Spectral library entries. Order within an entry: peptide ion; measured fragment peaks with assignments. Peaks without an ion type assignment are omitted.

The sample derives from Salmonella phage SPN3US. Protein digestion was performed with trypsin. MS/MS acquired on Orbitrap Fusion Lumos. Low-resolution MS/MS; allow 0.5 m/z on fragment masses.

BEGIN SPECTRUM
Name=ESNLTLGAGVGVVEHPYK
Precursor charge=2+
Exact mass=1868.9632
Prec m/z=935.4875
m/z                 Relative intensity  ion
1326.6              36                  b14
1212.6              73                  y12
1084.6              49                  y10
928.5               47                  y8
772.5               32                  y6
673.3               29                  y5
641.3               34                  b6-NH3
640.3               30                  b6-H2O
545.3               53                  b5
544.3               49                  y4
528.3               48                  b5-H2O isotope
527.2               100                 b5-H2O
526.2               27                  y4-H2O
444.3               31                  b4
416.2               33                  a4
407.2               92                  y3
331.1               93                  b3
313.2               84                  b3-H2O
END SPECTRUM
Confidence: 99%